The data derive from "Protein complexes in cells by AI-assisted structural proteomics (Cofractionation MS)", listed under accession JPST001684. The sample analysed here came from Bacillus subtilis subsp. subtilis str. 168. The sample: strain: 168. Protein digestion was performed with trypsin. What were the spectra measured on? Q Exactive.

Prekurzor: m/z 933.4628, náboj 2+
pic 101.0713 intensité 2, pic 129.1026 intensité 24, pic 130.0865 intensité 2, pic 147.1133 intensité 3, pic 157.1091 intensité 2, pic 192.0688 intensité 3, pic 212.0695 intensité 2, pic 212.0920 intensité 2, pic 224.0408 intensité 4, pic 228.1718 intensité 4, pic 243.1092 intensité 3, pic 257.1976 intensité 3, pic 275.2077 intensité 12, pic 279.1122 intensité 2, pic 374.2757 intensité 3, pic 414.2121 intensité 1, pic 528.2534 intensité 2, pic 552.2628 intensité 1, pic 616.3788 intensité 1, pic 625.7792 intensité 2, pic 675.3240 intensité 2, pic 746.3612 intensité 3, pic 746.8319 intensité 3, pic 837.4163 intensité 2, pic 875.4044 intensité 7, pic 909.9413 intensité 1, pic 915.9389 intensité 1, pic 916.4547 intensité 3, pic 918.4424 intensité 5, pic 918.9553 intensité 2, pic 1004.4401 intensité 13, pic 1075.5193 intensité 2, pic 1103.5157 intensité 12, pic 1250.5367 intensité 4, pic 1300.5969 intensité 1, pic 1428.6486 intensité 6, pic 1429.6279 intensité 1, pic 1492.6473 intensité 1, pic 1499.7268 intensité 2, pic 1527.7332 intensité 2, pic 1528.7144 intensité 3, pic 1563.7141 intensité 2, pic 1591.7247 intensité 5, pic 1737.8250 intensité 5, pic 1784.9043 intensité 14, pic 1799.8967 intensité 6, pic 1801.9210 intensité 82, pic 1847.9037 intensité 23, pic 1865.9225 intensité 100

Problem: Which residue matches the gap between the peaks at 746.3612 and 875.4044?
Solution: They sit 129.0432 apart, and that matches glutamate (E) (residue mass 129.0426).

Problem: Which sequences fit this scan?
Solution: RQENFAEEVM[+15.9949]NQVKK, probability 0.99

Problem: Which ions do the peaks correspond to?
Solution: immonium Q at 101.0713, y1-H2O at 129.1026, y1-NH3 at 130.0865, y1 at 147.1133, y2-H2O at 257.1976, y2 at 275.2077, y3 at 374.2757, b3 at 414.2121, b4 at 528.2534, b9++ at 552.2628, y5 at 616.3788, b10++ at 625.7792, b5 at 675.3240, b6 at 746.3612, b12++ at 746.8319, b7 at 875.4044, b8 at 1004.4401, a9 at 1075.5193, b9 at 1103.5157, b11-CH4SO at 1300.5969, b12-CH4SO at 1428.6486, b12 at 1492.6473, b13-CH4SO at 1527.7332, b13 at 1591.7247, precursor at 1865.9225

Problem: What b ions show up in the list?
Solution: b3, b4, b5, b6, b7, b8, b9, b10, b12 and b13.

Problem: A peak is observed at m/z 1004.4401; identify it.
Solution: m/z 1004.4401 represents b8, namely the first 8 residues (RQENFAEE), charge 1+.

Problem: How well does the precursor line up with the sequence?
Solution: The error is +0.5 ppm, given a calculated m/z of 933.4623.